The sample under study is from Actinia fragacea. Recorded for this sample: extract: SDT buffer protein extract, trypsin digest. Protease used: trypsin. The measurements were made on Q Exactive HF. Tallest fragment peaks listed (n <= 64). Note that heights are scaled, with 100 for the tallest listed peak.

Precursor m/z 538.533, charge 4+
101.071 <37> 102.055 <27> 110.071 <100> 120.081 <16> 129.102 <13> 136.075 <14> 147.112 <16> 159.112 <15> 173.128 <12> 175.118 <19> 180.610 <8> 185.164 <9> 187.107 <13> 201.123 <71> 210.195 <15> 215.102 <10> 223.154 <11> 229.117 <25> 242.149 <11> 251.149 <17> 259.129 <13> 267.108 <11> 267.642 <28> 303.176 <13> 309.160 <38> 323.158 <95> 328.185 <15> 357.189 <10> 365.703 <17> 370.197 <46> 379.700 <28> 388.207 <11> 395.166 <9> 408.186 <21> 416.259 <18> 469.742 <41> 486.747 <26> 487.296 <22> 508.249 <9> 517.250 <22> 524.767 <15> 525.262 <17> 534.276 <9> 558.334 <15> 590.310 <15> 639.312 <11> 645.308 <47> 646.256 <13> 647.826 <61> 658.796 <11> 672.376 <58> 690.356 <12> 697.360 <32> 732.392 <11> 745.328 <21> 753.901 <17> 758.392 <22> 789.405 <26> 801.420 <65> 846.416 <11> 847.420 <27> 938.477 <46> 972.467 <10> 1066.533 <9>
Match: HIHEQLVDLQHENAALQR
Assignment confidence: 99%
Formula: C92H147N31O29 | Monoisotopic mass: 2150.0981 Da | Intensity explained: 76% | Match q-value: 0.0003 | Source protein: Major antigen-like (LOC116302483, A0A6P8IMP2) | Stretches of unproven order: H1-I2
Ion assignments: 101.07 [immonium Q]; 102.06 [immonium E]; 110.07 [immonium H]; 175.12 [y1]; 187.11 [internal-VD-CO]; 201.12 [internal-DL-CO]; 215.10 [internal-VD]; 223.15 [a2]; 229.12 [internal-DL]; 242.15 [internal-QL]; 251.15 [b2]; 259.13 [b4^2+]; 267.11 [internal-HE]; 303.18 [y2]; 323.16 [b5^2+]; 328.19 [internal-LVD]; 370.20 [b3-H2O]; 379.70 [b6^2+]; 388.21 [b3]; 395.17 [internal-HEQ]; 416.26 [y3]; 469.74 [y8^2+]; 486.75 [b8^2+]; 487.30 [y4]; 508.25 [internal-IHEQ]; 517.25 [b4]; 524.77 [y9-H2O^2+]; 525.26 [y9-NH3^2+]; 534.28 [precursor-NH3^4+]; 558.33 [y5]; 590.31 [y10^2+]; 639.31 [y11-NH3^2+]; 645.31 [b5]; 647.83 [y11^2+]; 672.38 [y6]; 697.36 [y12^2+]; 753.90 [y13^2+]; 758.39 [b6]; 801.42 [y7]; 938.48 [y8]; 1066.53 [y9]